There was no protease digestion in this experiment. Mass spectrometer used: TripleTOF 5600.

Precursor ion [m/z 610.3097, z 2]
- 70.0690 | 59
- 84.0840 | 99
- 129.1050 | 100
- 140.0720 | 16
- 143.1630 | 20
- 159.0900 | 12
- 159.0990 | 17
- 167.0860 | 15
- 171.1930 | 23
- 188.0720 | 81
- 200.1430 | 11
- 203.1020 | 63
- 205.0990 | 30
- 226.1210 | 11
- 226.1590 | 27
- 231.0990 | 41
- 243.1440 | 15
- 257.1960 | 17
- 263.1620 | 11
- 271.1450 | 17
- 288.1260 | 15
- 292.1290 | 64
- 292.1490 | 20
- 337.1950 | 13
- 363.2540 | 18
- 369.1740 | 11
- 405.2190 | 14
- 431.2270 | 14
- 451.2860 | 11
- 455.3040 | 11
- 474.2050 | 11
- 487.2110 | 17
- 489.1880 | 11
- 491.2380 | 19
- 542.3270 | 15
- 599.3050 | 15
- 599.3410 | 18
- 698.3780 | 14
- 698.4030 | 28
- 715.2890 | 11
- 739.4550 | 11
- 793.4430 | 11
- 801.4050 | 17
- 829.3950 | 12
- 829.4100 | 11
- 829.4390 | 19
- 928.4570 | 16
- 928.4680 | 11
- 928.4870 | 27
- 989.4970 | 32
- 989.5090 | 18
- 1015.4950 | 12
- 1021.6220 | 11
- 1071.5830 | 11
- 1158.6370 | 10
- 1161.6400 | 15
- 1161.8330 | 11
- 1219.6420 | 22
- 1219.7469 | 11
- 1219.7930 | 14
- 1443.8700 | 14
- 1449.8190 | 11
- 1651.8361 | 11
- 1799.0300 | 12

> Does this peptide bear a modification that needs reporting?
No, none.

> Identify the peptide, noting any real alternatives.
TEGWNKLVSW (99%)

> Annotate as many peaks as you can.
- 159.0900: W immonium
- 203.1020: a2
- 205.0990: y1
- 231.0990: b2
- 292.1290: y2
- 474.2050: b4
- 829.4100: b7
- 928.4870: b8
- 989.5090: y8